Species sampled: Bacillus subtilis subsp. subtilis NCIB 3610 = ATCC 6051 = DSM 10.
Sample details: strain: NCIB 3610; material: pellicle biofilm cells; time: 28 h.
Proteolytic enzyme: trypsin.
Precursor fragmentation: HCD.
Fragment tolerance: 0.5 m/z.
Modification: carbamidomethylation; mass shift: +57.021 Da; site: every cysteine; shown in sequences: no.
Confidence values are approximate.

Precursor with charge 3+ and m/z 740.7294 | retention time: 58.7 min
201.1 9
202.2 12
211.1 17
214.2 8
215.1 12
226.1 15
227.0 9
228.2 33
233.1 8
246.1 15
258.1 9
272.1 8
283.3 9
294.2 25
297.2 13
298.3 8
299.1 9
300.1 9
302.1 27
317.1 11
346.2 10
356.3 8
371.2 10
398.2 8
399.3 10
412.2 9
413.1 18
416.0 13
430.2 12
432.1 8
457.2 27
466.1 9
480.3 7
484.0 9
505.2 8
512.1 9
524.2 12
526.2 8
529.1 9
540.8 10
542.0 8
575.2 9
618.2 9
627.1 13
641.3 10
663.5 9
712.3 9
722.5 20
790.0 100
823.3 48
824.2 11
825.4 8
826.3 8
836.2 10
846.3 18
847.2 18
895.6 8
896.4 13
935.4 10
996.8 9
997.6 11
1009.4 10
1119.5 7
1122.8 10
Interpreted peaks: y2 (294.2), y3 (457.2), y9 (1119.5), y13^2 (790.0), y15^2 (896.4), b2 (228.2), b4 (430.2), b5 (529.1), b2-NH3 (211.1), b3-H2O (297.2), b4-H2O (412.2), b4-NH3 (413.1)
Peptide matches:
1) INSDVLPQAYHDLALIYFK - 90%
Modifications: none
Molecular formula: C105H158N24O29
Error: +1.7 ppm
Intensity explained: 33%
Protein: Response regulator aspartate phosphatase E (rapE, P45943)
Location: 252-270
Protein's organism: Bacillus subtilis
Measured neutral mass: 2219.166 Da
Order not fixed by the main ion series: I1-N2, S3-D4, P7-Y10, H11-I16, F18-K19